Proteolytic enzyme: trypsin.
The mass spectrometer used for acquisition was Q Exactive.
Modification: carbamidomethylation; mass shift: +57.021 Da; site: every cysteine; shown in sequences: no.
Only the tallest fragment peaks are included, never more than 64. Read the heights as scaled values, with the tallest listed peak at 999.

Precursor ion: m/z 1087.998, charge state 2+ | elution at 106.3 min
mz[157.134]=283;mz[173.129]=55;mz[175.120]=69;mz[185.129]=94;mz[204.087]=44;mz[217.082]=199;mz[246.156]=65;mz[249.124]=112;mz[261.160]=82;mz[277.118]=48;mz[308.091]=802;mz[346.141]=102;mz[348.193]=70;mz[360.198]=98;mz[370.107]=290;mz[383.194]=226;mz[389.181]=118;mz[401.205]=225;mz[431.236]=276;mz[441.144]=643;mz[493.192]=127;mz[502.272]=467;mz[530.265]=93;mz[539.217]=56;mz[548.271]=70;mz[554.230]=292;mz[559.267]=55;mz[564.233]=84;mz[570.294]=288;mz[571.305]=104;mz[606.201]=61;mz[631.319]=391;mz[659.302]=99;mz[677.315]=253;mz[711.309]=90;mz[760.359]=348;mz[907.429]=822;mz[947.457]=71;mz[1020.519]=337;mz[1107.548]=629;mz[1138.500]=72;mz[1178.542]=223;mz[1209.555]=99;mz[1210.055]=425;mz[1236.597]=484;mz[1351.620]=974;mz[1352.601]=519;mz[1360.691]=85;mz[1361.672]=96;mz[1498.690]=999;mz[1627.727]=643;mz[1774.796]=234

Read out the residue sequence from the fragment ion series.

The precursor m/z of 1087.998 at charge 2+ translates to a neutral mass of 2173.981 Da.

Starting from water plus a proton (19.018), the y series reads from the C-terminus:
y1 175.120: +156.102 = R
y2 246.156: +71.036 = A
y3 360.198: +114.042 = N
y4 431.236: +71.038 = A
y5 502.272: +71.036 = A
y6 631.319: +129.047 = E
y7 760.359: +129.040 = E
y8 907.429: +147.070 = F
y9 1020.519: +113.090 = L/I
y10 1107.548: +87.029 = S
y11 1236.597: +129.049 = E
y12 1351.620: +115.023 = D
y13 1498.690: +147.070 = F
y14 1627.727: +129.037 = E
y15 1774.796: +147.069 = F
How far from the last y ion to MH+? 400.19 = a gap of unknown composition

b ladder, read from the N-terminal end, beginning with a proton (1.007):
b2 185.129: +184.122 = maybe A + L/I; order not shown
b4 401.205: +216.076 = maybe D + T, or E + S; order not shown
b5 548.271: +147.066 = F
b6 677.315: +129.044 = E

These singly charged ions give only part of the sequence: [gap 184.122][gap 216.076]FEFDESLFEEAANAR. Any L could be I.

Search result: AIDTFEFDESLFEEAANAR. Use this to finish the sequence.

The gap of 184.122 is AI, calculated 184.121.
The gap of 216.076 is DT, calculated 216.075.
Total: 2173.980 Da calculated, 2173.981 Da from the precursor.

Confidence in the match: very strong
Ion assignments: y(1) +R (175.120), y(2) +A (246.156), y(3) +N (360.198), y(4) +A (431.236), y(5) +A (502.272), y(6) +E (631.319), y(7) +E (760.359), y(8) +F (907.429), y(9) +L (1020.519), y(10) +S (1107.548), y(11) +E (1236.597), y(12) +D (1351.620), y(13) +F (1498.690), y(14) +E (1627.727), y(15) +F (1774.796), b(2) +AI (185.129), b(4) +DT (401.205), b(5) +F (548.271), b(6) +E (677.315), b(4)-H2O (383.194), b(5)-H2O (530.265), b(6)-H2O (659.302), a(2) (157.134), int. DT (217.082), int. TF (249.124), int. LF (261.160), int. FE (277.118), int. SLF (348.193), int. DTFE (493.192), int. FEFD (539.217)